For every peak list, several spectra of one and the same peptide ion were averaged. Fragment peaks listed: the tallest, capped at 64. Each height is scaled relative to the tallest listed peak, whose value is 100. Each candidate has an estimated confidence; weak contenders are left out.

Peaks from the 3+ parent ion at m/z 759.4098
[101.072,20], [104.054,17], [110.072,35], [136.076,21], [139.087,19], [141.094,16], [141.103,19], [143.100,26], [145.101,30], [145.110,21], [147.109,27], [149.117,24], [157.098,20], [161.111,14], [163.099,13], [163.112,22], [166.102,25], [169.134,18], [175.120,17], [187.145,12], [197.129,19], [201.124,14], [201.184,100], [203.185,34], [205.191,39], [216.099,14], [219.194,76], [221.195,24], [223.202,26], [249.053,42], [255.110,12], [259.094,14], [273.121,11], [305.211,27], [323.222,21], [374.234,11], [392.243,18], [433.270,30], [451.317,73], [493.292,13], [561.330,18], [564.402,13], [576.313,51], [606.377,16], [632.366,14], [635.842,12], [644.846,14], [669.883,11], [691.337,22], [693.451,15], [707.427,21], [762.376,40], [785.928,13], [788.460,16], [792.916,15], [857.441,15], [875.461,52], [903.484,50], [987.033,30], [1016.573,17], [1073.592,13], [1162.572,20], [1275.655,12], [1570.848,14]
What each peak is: y1+ +R at 175.120, y6+ at 576.313, y7+ +D at 691.337, y8+ +A at 762.376, y9+ +I at 875.461, b1+ +(itraq8)-Q at 433.270, b2+ +Q at 561.330, b3+ +A at 632.366, b5+ +GV at 788.460, b6+ +D at 903.484, b7+ +I at 1016.573, b8+ +G at 1073.592, y9-H2O+ at 857.441, int(GNT-H2O) at 255.110, int(GNT) at 273.121, Q immonium at 101.072, tag ion at 305.211
Peptide call: (itraq8)-QQAGVDIGNTIIADGSGLSR
Match confidence: firm, 99%
Modified residues: an iTRAQ 8-plex tag on the N-terminus | Matched intensity: 27% | Bond coverage: 12 of 19 | Protein: D-alanyl-D-alanine carboxypeptidase DacB (dacB, P24228) | Protein positions: 342-361 | Species: Escherichia coli

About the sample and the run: Species: Escherichia coli. Peptide fragmentation: HCD.